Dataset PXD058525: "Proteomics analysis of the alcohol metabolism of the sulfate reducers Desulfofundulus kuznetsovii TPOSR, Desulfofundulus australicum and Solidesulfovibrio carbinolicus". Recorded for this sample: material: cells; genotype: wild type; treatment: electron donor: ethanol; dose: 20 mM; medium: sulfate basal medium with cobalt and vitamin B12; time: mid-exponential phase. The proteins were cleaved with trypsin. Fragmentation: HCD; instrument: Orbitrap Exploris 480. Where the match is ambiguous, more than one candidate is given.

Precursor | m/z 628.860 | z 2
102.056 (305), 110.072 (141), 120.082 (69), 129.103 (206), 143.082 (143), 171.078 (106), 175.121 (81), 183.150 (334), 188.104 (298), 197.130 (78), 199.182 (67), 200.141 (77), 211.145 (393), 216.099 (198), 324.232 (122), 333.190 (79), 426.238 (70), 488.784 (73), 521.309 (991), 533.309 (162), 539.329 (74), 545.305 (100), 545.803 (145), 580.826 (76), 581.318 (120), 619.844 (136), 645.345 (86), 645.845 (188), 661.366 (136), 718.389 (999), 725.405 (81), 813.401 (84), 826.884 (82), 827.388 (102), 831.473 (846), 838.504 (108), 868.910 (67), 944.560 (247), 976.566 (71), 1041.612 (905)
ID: NTPLLGQSLTGR, 90%
Modifications: none
Elemental formula: C53H93N17O18
Calculated monoisotopic mass: 1255.6884 Da
Bonds covered: 8 of 11
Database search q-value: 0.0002
Peaks accounted for:
m/z 718.39: y7
m/z 521.31: y10++
m/z 1041.61: y10
m/z 831.47: y8
m/z 211.15: int. PL
m/z 183.15: int. PL-CO
m/z 188.10: a2
m/z 944.56: y9
m/z 216.10: b2
m/z 533.31: y5
m/z 619.84: precursor-H2O++
m/z 661.37: y6
m/z 324.23: int. PLL
m/z 175.12: y1
m/z 333.19: y3
m/z 426.24: b4